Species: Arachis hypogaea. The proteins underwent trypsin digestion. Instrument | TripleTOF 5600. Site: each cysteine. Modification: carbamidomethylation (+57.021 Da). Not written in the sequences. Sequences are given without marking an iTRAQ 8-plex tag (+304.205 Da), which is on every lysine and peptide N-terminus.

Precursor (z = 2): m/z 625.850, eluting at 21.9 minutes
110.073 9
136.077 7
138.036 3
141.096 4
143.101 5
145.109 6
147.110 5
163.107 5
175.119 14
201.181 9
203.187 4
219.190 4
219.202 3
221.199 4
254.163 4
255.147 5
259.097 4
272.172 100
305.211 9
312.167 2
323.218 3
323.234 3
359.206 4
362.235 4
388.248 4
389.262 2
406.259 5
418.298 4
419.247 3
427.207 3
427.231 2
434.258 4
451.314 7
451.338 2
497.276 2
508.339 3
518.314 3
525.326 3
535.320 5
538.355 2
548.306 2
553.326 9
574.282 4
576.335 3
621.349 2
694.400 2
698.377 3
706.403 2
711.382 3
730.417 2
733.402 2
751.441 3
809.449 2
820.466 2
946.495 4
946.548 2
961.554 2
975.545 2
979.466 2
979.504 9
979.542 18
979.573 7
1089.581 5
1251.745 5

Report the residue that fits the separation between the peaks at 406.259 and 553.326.
The gap equals 147.067 and corresponds to phenylalanine (F), which has a residue mass of 147.068.

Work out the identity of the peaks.
175.119 y(1)+ +R, 272.172 y(2)+ +P, 698.377 y(6)+, 406.259 b(1)+ +T, 553.326 b(2)+ +F, 751.441 b(4)+ +PT, 979.542 b(6)+ +LD, 254.163 y(2)-H2O+, 255.147 y(2)-NH3+, 535.320 b(2)-H2O+, 525.326 a(2)+, 305.211 intact tag

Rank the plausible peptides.
TFPTLDPR
Probability: 95%

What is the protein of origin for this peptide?
aldehyde dehydrogenase (NAD(+)) (Ahy_B03g062736, A0A444ZVP7), residues 100 to 107 (not unique: other genes encoding it, 2).